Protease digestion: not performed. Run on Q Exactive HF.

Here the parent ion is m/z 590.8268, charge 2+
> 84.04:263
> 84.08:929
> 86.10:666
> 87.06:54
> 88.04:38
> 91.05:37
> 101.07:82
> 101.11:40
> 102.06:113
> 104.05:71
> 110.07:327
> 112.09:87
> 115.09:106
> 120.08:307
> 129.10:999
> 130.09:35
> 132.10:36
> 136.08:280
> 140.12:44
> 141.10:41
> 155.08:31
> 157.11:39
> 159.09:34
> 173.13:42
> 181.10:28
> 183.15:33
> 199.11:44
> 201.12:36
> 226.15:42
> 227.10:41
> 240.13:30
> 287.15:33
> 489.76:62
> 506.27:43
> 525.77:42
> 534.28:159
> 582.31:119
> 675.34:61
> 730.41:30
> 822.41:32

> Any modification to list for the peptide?
Negative.

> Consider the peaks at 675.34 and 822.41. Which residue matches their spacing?
A residue mass of 147.07, that of phenylalanine (F), matches the observed gap of 147.07.

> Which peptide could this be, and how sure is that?
REELFFRAL
Posterior probability: 95%

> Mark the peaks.
m/z 84.04: imm E-H2O
m/z 86.10: imm L/I
m/z 102.06: imm E
m/z 112.09: imm R-NH3
m/z 120.08: imm F
m/z 132.10: y_1
m/z 489.76: b_7(2+)
m/z 582.31: precursor-NH3(2+)
m/z 675.34: b_5
m/z 822.41: b_6

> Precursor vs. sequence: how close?
The m/z should be 590.8273 in theory, so the error is -0.8 ppm.

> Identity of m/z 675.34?
m/z 675.34 is labelled b_5, which refers to the first 5 residues (REELF), charge 1+.

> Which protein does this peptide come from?
Phospholipid-transporting ATPase IH (ATP11A, P98196), residues 467 to 475.